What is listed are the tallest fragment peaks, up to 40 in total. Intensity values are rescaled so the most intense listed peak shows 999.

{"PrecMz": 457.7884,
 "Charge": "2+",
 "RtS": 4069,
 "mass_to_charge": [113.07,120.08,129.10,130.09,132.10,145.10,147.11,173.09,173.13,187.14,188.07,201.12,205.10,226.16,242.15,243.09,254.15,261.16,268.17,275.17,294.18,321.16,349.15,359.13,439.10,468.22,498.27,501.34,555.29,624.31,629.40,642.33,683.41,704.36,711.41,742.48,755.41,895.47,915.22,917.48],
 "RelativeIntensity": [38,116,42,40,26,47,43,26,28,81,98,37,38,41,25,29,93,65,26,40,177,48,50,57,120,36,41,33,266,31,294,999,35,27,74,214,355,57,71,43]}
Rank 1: ATLGALLQK (high)
Modified residues: none
Elemental formula: C41H75N11O12
Precursor error: +2.8 ppm
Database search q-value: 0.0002
Organism: Homo sapiens
Observed mass: 913.562 Da
Residues the ladder does not order: A1-T2, G4-A5
Ions assigned:
- y1-H2O, 129.10
- y1-NH3, 130.09
- a2, 145.10
- y1, 147.11
- b2, 173.09
- b3-H2O, 268.17
- y2, 275.17
- y4, 501.34
- y6, 629.40
- y7, 742.48

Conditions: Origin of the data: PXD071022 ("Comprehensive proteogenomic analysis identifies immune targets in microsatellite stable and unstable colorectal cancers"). The biological material was derived from Homo sapiens. Sample conditions: material: primary tumor tissue (colon); clinical group: gastrointestinal stromal tumor; extract: HLA class I peptides (W6/32 immunoprecipitation). No protease was added before measurement. Note that the instrument was Orbitrap Ascend.